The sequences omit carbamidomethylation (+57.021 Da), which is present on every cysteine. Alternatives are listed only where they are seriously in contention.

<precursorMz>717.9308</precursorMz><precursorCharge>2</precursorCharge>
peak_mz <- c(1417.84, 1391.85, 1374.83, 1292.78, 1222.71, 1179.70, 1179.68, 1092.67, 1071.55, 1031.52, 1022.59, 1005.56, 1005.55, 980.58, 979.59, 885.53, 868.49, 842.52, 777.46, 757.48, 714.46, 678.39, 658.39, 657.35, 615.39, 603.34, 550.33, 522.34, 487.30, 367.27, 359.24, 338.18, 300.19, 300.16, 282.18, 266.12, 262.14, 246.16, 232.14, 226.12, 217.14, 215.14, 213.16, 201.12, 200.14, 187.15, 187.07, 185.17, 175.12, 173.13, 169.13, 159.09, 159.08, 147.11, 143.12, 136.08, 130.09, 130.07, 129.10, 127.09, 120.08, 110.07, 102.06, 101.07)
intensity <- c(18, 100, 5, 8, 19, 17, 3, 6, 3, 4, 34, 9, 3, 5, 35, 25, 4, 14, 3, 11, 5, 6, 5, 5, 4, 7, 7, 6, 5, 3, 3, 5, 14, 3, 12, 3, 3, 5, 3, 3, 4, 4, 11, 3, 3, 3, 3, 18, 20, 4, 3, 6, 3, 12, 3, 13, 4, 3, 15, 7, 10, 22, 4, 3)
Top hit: VLSIHQVK(carb)QLAR
Estimated confidence: fairly confident
Molecular formula: C63H111N21O17 | Precursor error: +0.3 ppm | Intensity explained: 41% | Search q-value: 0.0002 | Stretches of unproven order: V1-L2
Interpreted peaks: 101.07: imm Q | 110.07: imm H | 175.12: y1+ | 185.17: a2+ | 213.16: b2+ | 246.16: y2+ | 282.18: b3-H2O+ | 300.19: b3+ | 338.18: int SIH | 359.24: y3+ | 487.30: y4+ | 522.34: a5+ | 550.33: b5+ | 603.34: y10-NH3++ | 678.39: b6+ | 757.48: y6+ | 777.46: b7+ | 868.49: y7-NH3+ | 885.53: y7+ | 1005.56: y8-NH3+ | 1022.59: y8+ | 1222.71: y10+

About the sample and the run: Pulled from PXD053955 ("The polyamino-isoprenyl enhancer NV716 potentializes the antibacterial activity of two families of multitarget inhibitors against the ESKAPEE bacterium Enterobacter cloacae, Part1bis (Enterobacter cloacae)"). The sample comes from Enterobacter cloacae. Sample details: strain: ATCC 23355; material: cell lysate; extract: streptavidin enrichment of click-labelled proteins. Enzyme: trypsin. Instrument | Q Exactive Plus. Processing: isotope clusters collapsed and converted to charge 1; other peaks left as measured.